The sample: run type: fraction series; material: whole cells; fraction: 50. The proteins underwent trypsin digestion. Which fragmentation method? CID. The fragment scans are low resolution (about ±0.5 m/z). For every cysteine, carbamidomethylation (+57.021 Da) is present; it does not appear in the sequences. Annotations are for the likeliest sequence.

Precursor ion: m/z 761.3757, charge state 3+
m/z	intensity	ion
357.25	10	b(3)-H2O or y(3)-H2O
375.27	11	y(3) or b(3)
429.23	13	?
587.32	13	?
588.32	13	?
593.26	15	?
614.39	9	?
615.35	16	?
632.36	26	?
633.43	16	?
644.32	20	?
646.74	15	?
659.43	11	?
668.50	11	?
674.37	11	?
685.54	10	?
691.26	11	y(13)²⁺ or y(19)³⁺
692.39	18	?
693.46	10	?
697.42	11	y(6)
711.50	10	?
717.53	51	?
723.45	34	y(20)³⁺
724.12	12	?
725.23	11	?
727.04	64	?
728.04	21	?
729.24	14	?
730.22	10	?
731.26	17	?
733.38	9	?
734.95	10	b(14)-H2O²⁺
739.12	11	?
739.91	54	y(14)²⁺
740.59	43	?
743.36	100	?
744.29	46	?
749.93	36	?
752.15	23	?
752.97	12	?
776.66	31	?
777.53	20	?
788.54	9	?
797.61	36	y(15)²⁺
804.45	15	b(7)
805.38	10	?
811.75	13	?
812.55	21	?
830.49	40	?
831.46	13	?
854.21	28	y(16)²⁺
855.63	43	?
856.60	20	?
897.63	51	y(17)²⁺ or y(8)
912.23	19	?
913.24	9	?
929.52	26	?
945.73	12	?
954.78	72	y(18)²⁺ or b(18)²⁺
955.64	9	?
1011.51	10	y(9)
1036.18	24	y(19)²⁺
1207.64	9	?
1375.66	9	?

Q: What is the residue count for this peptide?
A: A total of 21 residues.

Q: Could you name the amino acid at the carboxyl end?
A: Lysine, i.e. K.

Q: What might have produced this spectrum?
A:
1) NPYNSLDPLGLSNTVNAHNNK - secure

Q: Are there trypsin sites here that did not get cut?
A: No missed cleavages.

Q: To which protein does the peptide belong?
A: Uncharacterized protein (CHLRE_03g206750v5, A0A2K3DYY4), residues 79 to 99.

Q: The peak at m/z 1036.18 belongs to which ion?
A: You are looking at y(19)²⁺ at m/z 1036.18, which corresponds to the last 19 residues (YNSLDPLGLSNTVNAHNNK), charge 2+.